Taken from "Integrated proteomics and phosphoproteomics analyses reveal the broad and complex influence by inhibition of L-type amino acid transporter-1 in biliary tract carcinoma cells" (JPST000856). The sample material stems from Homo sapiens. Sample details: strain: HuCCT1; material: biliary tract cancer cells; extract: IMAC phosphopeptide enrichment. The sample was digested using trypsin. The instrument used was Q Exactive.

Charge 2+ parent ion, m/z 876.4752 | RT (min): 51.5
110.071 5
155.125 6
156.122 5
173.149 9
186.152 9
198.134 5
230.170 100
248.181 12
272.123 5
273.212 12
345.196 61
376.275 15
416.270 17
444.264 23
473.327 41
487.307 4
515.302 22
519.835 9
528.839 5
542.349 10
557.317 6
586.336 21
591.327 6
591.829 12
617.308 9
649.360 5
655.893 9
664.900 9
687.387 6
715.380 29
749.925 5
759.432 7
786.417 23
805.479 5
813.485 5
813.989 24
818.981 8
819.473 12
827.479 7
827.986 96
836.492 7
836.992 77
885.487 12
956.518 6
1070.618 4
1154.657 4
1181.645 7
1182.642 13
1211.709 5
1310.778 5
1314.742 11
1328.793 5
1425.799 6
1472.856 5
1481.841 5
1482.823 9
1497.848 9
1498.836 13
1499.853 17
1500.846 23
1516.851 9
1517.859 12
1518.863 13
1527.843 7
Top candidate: (tmt)-DVAAEAVARS(ph)PK(tmt)
Confidence in the match: very strong, 99%
Runners-up: none
Molecular formula: C67[13C]8H129N18[15N]2O25P | Calculated monoisotopic mass: 1750.9384 Da | Precursor mass error: -1.5 ppm | Explained intensity: 43% | Cleavages seen: 10 of 11 | From protein: Protein O-mannosyl-transferase 2 (POMT2, Q9UKY4) | Residues: 32-43 | Residues whose order the peaks leave open: R9-S10
Ion assignments: y1 376.28; y2 473.33; b1 345.20; b2 444.26; b3 515.30; b4 586.34; b5 715.38; b6 786.42; b7 885.49; b8 956.52; y3-H3PO4 542.35; b10-H3PO4 1181.65; b10-H3PO4 2+ 591.33; a2 416.27; a3 487.31; a5 687.39; prec-H3PO4 2+ 827.48; AAE internal 272.12; intact tag 230.17